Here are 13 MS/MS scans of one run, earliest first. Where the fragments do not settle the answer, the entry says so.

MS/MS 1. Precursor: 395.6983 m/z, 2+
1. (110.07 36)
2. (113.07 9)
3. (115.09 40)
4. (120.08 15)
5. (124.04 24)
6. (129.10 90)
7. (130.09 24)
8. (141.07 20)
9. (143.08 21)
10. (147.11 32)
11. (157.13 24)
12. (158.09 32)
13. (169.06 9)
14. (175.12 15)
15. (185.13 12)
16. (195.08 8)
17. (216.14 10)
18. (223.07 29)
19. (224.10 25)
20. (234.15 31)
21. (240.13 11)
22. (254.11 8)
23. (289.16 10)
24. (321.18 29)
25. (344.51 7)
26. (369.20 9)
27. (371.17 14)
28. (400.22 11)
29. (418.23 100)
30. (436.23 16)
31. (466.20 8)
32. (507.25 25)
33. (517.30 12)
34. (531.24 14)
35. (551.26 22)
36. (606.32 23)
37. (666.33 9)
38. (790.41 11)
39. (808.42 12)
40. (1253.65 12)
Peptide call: not identified

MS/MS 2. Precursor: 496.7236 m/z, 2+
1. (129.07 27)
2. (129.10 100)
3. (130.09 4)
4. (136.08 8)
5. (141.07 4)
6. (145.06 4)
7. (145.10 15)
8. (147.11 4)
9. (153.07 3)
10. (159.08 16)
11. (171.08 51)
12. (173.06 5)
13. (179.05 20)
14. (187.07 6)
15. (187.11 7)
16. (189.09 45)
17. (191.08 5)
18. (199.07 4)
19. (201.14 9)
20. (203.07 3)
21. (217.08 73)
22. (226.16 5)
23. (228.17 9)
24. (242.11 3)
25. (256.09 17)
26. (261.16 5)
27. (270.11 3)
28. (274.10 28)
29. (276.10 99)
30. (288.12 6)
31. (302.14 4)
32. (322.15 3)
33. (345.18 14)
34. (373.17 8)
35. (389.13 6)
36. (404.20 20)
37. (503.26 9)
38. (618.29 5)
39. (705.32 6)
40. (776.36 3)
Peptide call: no confident match

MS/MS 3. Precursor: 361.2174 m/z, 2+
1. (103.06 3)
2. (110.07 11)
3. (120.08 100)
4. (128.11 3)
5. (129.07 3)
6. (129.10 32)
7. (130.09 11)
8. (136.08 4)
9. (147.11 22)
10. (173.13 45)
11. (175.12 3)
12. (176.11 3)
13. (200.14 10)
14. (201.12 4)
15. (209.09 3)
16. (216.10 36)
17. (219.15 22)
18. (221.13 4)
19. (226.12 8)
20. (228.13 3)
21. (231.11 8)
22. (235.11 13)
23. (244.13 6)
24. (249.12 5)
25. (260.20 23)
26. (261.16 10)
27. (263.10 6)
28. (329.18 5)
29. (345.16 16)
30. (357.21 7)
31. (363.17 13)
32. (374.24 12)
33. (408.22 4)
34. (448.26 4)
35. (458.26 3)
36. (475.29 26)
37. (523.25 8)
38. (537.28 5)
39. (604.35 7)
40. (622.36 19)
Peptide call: none found

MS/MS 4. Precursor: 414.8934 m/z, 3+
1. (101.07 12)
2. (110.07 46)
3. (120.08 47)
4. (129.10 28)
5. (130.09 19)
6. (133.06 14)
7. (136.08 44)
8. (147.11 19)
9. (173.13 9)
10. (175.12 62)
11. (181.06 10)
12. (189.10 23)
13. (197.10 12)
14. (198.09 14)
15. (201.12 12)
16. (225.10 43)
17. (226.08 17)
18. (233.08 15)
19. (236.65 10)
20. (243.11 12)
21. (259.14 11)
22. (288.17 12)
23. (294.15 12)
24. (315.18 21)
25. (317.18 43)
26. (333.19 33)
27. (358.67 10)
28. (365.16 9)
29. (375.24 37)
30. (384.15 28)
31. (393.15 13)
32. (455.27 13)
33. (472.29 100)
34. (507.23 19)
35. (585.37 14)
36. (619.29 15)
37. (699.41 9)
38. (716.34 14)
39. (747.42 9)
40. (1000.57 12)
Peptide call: no confident match

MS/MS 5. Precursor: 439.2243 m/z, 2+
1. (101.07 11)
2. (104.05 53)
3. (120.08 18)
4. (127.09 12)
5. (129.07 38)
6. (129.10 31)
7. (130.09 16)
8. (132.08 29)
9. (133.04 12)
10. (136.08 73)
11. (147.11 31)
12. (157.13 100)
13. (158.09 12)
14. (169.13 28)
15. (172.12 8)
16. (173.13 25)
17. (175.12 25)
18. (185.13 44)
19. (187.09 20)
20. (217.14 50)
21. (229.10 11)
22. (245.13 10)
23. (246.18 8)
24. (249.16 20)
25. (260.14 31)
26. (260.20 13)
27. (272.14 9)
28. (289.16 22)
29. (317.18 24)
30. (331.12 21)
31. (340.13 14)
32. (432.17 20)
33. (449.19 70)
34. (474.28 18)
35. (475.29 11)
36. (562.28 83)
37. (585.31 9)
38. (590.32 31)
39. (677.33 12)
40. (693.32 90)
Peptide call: MLAC[+57.0215]INR - 0.65
Fragment ions:
104.05 → Imm-M
133.04 → Imm-C(cam)
158.09 → y1-NH3
175.12 → y1
217.14 → a2
245.13 → b2
272.14 → y2-NH3
289.16 → y2
562.28 → y4

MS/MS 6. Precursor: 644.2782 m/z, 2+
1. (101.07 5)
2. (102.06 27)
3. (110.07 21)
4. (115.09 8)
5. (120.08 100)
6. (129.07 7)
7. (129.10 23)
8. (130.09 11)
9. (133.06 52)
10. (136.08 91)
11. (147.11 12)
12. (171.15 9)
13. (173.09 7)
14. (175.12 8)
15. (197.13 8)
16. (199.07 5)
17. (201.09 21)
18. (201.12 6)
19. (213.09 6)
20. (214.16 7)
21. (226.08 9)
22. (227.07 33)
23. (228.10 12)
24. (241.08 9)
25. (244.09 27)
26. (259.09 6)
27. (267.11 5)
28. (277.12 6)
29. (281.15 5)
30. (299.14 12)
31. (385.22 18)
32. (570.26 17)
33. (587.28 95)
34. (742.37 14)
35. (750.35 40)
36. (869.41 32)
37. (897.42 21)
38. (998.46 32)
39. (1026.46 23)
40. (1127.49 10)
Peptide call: RIDSDYFEEN - 0.85
Fragment ions:
102.06 → Imm-E
120.08 → Imm-F
133.06 → y1
136.08 → Imm-Y
241.08 → int(EE-H2O)
244.09 → y2-H2O
259.09 → int(EE)
277.12 → int(FE)
385.22 → b3
570.26 → b5-NH3
587.28 → b5
750.35 → b6
897.42 → b7
998.46 → a8
1026.46 → b8

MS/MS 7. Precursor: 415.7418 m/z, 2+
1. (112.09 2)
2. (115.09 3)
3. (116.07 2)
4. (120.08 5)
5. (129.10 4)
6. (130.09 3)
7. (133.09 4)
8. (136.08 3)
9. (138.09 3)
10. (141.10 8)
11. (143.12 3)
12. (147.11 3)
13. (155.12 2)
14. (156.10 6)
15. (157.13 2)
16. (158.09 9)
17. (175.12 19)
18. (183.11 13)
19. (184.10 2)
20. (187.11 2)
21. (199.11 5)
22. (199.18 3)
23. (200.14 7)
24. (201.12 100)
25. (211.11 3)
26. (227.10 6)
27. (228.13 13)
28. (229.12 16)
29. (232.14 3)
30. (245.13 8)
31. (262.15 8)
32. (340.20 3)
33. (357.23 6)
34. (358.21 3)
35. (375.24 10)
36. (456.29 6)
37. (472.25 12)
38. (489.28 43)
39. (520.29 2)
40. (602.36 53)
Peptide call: EVLNISR - 0.90
Fragment ions:
112.09 → Imm-R-NH3
158.09 → y1-NH3
175.12 → y1
200.14 → int(LN-CO)
201.12 → a2
211.11 → b2-H2O
228.13 → int(LN)
229.12 → b2
245.13 → y2-NH3
262.15 → y2
357.23 → y3-H2O
358.21 → y3-NH3
375.24 → y3
472.25 → y4-NH3
489.28 → y4
602.36 → y5

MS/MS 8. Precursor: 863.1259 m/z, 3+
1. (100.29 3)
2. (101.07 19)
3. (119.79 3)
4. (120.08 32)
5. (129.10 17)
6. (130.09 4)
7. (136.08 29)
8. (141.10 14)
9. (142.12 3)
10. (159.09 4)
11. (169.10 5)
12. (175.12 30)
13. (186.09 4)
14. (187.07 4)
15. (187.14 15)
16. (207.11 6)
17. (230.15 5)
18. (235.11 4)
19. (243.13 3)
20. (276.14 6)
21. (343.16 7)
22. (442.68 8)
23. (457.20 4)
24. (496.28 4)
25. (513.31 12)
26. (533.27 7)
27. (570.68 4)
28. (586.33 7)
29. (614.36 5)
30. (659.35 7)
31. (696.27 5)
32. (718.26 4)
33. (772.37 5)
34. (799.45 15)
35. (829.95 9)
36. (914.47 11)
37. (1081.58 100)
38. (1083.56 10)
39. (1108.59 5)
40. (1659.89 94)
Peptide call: no peptide assigned

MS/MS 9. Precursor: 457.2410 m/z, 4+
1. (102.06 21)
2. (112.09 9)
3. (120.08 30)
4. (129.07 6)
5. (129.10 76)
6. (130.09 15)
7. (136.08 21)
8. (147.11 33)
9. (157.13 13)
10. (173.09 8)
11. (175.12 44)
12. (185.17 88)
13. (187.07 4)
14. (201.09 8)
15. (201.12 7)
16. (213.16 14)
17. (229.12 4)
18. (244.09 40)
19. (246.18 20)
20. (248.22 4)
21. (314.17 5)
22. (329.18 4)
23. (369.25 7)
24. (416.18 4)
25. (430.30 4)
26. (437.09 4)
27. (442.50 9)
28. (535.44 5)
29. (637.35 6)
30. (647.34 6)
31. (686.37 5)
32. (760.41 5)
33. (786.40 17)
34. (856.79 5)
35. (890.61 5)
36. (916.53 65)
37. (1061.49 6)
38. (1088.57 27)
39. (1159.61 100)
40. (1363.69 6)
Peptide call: unassigned

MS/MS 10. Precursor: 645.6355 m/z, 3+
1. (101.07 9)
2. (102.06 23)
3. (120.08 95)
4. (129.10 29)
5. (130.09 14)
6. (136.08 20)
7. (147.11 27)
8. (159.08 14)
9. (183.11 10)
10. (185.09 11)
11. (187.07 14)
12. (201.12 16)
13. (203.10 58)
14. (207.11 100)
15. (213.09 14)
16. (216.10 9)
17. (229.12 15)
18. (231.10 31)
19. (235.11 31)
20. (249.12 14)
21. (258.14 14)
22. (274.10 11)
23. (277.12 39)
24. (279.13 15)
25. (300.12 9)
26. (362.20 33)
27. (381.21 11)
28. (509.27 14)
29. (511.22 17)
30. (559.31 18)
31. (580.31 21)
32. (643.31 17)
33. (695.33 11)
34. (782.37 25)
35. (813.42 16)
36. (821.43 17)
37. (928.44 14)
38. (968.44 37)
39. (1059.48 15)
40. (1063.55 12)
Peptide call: unassigned
Several fragments fit a peptide of similar m/z: SFFEVENIGESDAFSQK (3+), giving y1 147.11, b2 235.11, y3 362.20, y4 509.27, b4 511.22, y5 580.31, y6 695.33, y7 782.37, y9 968.44

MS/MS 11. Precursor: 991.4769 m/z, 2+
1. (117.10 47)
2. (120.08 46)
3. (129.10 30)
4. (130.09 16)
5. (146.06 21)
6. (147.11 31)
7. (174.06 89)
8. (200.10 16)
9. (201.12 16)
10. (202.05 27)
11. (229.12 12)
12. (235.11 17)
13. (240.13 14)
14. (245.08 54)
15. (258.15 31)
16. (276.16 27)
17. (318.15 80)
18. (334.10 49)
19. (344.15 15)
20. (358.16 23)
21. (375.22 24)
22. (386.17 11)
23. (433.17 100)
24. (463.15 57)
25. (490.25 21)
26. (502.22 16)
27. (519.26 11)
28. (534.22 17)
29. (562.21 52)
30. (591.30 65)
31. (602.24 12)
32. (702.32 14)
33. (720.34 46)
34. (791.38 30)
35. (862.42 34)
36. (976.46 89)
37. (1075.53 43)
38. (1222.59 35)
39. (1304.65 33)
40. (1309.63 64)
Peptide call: no reliable match

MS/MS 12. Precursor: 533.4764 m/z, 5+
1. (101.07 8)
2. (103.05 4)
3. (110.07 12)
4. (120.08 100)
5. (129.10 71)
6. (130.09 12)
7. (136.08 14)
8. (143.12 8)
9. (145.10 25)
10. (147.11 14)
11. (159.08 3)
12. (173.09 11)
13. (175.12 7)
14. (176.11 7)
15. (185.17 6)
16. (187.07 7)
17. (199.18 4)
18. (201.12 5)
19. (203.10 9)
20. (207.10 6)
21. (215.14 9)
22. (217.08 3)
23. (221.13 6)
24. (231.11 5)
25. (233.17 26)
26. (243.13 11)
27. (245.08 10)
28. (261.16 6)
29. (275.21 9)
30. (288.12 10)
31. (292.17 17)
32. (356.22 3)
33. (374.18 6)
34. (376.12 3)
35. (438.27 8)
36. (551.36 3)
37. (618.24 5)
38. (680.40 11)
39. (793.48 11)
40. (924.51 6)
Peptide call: unknown

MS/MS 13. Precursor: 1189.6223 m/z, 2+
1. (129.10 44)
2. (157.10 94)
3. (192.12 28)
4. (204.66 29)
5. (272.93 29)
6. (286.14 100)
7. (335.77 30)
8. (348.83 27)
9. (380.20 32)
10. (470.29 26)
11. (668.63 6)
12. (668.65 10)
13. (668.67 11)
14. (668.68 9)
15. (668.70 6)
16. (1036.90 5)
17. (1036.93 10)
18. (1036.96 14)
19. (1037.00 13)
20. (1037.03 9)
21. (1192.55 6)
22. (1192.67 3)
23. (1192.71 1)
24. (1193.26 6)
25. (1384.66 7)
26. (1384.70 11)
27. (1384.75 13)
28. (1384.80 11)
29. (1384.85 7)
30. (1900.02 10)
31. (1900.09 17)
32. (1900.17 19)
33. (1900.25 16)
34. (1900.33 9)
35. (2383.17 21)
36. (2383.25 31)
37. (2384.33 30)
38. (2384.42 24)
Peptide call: none found

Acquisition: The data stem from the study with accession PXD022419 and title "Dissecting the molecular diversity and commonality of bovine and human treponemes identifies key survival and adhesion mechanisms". Sample conditions: organism: Treponema sp. T19; material: cell pellet. Digest: trypsin. Data were collected on Q Exactive.